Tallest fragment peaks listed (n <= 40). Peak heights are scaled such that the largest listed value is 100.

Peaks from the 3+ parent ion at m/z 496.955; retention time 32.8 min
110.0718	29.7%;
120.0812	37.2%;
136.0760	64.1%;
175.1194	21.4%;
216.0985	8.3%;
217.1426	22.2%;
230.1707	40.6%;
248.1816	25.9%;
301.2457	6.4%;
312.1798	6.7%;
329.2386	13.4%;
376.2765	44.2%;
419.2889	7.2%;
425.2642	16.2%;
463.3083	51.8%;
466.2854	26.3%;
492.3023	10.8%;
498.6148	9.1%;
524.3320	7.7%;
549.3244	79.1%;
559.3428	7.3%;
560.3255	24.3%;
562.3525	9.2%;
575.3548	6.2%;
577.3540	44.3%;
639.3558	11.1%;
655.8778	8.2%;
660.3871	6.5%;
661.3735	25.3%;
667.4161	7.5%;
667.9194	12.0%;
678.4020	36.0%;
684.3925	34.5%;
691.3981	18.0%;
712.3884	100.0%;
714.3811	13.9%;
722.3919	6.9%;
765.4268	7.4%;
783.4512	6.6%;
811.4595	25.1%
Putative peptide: (+229.16)-VYGYVTNSK(+229.16)
Conf.: high, 99%
Not ruled out: n/a
PTMs: a TMT 6/10/11-plex tag on the N-terminus and a TMT 6/10/11-plex tag on K9; Calculated mass: 1487.8390 Da; Share of listed intensity explained: 66%; Stretches of unproven order: none
Labelled peaks: 376.2765 y_1 | 463.3083 y_2 | 577.3540 y_3 | 678.4020 y_4 | 329.2386 b_1 | 492.3023 b_2 | 549.3244 b_3 | 712.3884 b_4 | 811.4595 b_5 | 559.3428 y_3-H2O | 560.3255 y_3-NH3 | 660.3871 y_4-H2O | 661.3735 y_4-NH3 | 301.2457 a_1 | 684.3925 a_4 | 216.0985 int. TN | 136.0760 immonium Y | 230.1707 tag ion

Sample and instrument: Sample from Rattus norvegicus. Enzymatic digestion was performed using trypsin. The instrument was Q Exactive HF, and the fragmentation method was HCD.